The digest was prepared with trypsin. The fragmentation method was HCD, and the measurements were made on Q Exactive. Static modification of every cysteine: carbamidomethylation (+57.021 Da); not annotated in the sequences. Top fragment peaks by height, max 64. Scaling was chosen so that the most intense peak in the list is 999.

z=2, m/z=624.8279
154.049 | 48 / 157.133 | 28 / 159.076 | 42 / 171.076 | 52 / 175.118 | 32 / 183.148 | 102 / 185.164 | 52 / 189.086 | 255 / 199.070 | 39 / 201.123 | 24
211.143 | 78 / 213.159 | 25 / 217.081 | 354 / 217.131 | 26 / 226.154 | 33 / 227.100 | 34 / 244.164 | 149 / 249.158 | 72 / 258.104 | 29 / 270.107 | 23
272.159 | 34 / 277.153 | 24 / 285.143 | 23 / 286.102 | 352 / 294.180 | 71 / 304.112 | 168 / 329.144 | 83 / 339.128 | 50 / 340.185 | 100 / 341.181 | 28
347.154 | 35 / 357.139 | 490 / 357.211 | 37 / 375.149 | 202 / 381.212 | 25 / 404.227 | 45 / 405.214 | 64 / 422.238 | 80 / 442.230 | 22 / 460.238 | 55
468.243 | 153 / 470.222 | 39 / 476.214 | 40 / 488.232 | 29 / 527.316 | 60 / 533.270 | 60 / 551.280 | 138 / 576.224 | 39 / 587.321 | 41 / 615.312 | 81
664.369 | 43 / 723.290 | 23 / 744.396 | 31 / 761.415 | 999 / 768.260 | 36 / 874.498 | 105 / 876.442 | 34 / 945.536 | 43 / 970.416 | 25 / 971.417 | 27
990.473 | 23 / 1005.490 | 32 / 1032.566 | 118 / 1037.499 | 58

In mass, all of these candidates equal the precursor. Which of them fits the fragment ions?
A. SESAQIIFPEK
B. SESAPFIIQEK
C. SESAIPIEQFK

Result: C, SESAIPIEQFK.

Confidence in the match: 99%
Peak assignments: 159.076 -> int SA; 183.148 -> int IP-28; 189.086 -> a2; 199.070 -> b2-18; 211.143 -> int IP; 217.081 -> b2; 272.159 -> int SAI; 277.153 -> y2-17; 286.102 -> b3-18; 294.180 -> y2; 304.112 -> b3; 340.185 -> int PIE; 347.154 -> a4; 357.139 -> b4-18; 375.149 -> b4; 381.212 -> y6(2+); 404.227 -> y3-18; 405.214 -> y3-17; 422.238 -> y3; 460.238 -> a5; 468.243 -> int PIEQ; 470.222 -> b5-18; 488.232 -> b5; 533.270 -> y4-18; 551.280 -> y4; 615.312 -> int PIEQF; 664.369 -> y5; 761.415 -> y6; 874.498 -> y7; 945.536 -> y8; 1032.566 -> y9